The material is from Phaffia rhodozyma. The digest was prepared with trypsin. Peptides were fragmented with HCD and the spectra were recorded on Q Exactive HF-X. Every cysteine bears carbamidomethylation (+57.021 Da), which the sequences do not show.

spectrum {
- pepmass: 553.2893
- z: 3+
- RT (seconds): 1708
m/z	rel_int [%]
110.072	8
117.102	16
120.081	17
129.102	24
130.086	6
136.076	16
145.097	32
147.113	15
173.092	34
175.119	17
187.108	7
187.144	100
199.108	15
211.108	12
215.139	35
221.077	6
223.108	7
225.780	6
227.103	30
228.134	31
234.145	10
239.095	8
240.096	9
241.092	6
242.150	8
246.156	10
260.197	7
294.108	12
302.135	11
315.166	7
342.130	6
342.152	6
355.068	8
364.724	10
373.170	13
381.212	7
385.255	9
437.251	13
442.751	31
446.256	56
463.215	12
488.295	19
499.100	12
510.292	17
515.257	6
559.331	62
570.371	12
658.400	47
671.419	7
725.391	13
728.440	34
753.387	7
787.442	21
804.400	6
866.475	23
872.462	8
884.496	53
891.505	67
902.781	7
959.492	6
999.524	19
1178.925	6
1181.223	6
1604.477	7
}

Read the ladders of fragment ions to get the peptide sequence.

A neutral mass of 1656.846 Da follows from the precursor at m/z 553.2893 with charge 3+.

For the y series, read from the C-terminus and start from water plus a proton (19.018):
y1 175.119: +156.101 = R
y2 246.156: +71.037 = A
y 488.295: +242.139 = perhaps E + L/I, or K + N (order unknown)
y 559.331: +71.036 = A
y 658.400: +99.069 = V
y 787.442: +129.042 = E
y 884.496: +97.054 = P
y 999.524: +115.028 = D
Final y -> MH+: 658.33 = an unassigned stretch

b ladder, read from the N-terminal end, beginning with a proton (1.007):
b2 228.134: +227.127 = perhaps A + R, or L/I + N, or Q + V (order unknown)
b3 315.166: +87.032 = S

Given the precursor mass, the b ion at 315.166 and the y ion at 999.524 break bonds that are 344.17 apart: an unassigned stretch

Result: {227.127}S{344.17}DPEVA{242.139}AR, incomplete where a mass is shown.

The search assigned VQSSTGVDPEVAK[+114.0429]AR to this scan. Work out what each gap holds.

227.127 = VQ (calculated 227.127)
344.17 = STGV (calculated 344.170)
242.139 = K[+114.0429] (calculated 242.138)
Total: 1656.843 Da calculated, 1656.846 Da from the precursor.

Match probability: 99%
Peak labels:
m/z 559.33: y4
m/z 884.50: y7
m/z 658.40: y5
m/z 228.13: b2
m/z 442.75: y7^2
m/z 787.44: y6
m/z 999.52: y8
m/z 488.30: y3
m/z 175.12: y1
m/z 373.17: internal TGVD
m/z 211.11: b2-NH3
m/z 246.16: y2
m/z 315.17: b3
m/z 342.13: internal DPE